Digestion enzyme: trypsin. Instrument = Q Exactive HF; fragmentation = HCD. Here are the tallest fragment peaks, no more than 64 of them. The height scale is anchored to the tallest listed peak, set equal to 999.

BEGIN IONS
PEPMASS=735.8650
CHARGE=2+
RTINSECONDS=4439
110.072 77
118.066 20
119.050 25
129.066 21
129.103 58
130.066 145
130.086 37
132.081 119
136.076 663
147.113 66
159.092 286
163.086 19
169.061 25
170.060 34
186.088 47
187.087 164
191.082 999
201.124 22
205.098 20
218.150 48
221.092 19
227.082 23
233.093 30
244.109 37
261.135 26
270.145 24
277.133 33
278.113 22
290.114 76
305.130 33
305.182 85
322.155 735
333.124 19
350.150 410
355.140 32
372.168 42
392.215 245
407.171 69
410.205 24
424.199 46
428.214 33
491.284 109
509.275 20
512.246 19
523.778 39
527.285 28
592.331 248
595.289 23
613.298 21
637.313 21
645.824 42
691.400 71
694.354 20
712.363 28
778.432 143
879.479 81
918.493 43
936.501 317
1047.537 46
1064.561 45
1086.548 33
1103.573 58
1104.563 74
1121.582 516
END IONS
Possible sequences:
#1 YWGQGTSVTVSSAK	0.99
Chemical formula: C65H99N17O22
Theoretical neutral mass: 1469.7151 Da
Share of listed intensity explained: 67%
Bond coverage: 12 of 13
Observed mass: 1469.715 Da
Residues whose order the peaks leave open: Y1-W2
Assignments: 147.113 is y1+ | 218.150 is y2+ | 305.182 is y3+ | 392.215 is y4+ | 491.284 is y5+ | 592.331 is y6+ | 691.400 is y7+ | 778.432 is y8+ | 879.479 is y9+ | 936.501 is y10+ | 1064.561 is y11+ | 1121.582 is y12+ | 350.150 is b2+ | 407.171 is b3+ | 129.103 is y1-H2O+ | 130.086 is y1-NH3+ | 201.124 is y2-NH3+ | 918.493 is y10-H2O+ | 1047.537 is y11-NH3+ | 523.778 is y11-H2O++ | 1103.573 is y12-H2O+ | 1104.563 is y12-NH3+ | 645.824 is y13-NH3++ | 322.155 is a2+ | 186.088 is internal-GQ | 244.109 is internal-WG | 372.168 is internal-WGQ | 136.076 is Imm-Y | 159.092 is Imm-W